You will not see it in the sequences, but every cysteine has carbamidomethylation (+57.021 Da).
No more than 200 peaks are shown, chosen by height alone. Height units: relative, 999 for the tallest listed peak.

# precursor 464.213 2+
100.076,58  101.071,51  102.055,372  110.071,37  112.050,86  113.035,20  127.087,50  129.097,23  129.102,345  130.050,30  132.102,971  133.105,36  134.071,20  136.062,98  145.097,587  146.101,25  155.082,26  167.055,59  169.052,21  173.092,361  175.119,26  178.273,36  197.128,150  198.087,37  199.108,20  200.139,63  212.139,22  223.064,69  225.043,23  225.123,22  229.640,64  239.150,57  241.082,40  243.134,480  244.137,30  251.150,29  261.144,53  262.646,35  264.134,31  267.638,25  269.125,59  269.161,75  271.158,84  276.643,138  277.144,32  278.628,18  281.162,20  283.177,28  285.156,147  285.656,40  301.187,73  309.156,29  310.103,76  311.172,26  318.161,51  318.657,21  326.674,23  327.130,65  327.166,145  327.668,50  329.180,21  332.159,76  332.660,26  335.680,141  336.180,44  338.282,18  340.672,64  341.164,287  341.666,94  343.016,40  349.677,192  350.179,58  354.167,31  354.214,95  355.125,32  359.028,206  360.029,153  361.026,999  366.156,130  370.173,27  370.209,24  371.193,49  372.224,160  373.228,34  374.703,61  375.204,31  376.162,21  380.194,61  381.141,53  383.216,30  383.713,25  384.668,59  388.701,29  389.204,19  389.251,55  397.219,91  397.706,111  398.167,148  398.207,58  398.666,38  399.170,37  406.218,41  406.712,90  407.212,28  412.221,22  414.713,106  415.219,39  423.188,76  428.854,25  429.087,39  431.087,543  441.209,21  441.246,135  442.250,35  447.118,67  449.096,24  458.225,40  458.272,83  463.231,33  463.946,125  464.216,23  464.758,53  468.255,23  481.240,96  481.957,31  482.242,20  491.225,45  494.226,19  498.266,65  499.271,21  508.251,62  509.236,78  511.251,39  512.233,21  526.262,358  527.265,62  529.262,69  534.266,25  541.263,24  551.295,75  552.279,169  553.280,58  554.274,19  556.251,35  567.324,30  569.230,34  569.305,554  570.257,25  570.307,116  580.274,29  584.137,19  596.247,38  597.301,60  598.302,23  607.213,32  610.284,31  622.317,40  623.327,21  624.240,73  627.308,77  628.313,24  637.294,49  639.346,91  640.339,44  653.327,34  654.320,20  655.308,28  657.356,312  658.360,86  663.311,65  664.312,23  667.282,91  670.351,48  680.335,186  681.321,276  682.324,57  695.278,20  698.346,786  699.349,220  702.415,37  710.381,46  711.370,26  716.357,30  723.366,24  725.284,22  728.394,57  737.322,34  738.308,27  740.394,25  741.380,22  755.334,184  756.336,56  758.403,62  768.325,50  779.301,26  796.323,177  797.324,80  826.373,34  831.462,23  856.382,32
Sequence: TAKAS[+79.9663]QEL
Assignment confidence: confident
Elemental formula: C35H63N10O17P | Calculated monoisotopic mass: 926.4110 Da | Cleavages seen: 6 of 7
What each peak is: imm. Q at 101.071; imm. E at 102.055; y1 at 132.102; y1 M+1 at 133.105; a2 at 145.097; a2 M+1 at 146.101; b2-H2O at 155.082; b2 at 173.092; internal-AK at 200.139; y2-H2O at 243.134; y2-H2O M+1 at 244.137; y2 at 261.144; b3-H2O at 283.177; b6-H3PO4²⁺ at 285.156; b6-H3PO4²⁺ M+1 at 285.656; b3 at 301.187; y6-H3PO4²⁺ at 329.180; b7-H3PO4²⁺ at 349.677; b7-H3PO4²⁺ M+1 at 350.179; b4-H2O at 354.214; y3-H2O at 371.193; b4 at 372.224; b4 M+1 at 373.228; b5-H3PO4 at 441.246; b5-H3PO4 M+1 at 442.250; y4-H3PO4 at 458.225; p²⁺ at 464.216; y5-H3PO4 at 529.262; b6-H3PO4 at 569.305; b6-H3PO4 M+1 at 570.307; y6-H3PO4 at 657.356; y6-H3PO4 M+1 at 658.360; b6 at 667.282; b7-H3PO4 at 698.346; b7-H3PO4 M+1 at 699.349; y7-H3PO4 at 728.394; y6-H2O at 737.322; y6-NH3 at 738.308; y6 at 755.334; y6 M+1 at 756.336; a7 at 768.325; b7-NH3 at 779.301; b7 at 796.323; b7 M+1 at 797.324; y7 at 826.373

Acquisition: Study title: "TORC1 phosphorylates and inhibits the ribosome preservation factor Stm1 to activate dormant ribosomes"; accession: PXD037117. The study's record names Saccharomyces cerevisiae and Homo sapiens. Experimental condition: extract: phosphopeptides (Fe(III)-IMAC enrichment). For these measurements the instrument was Orbitrap Fusion Lumos.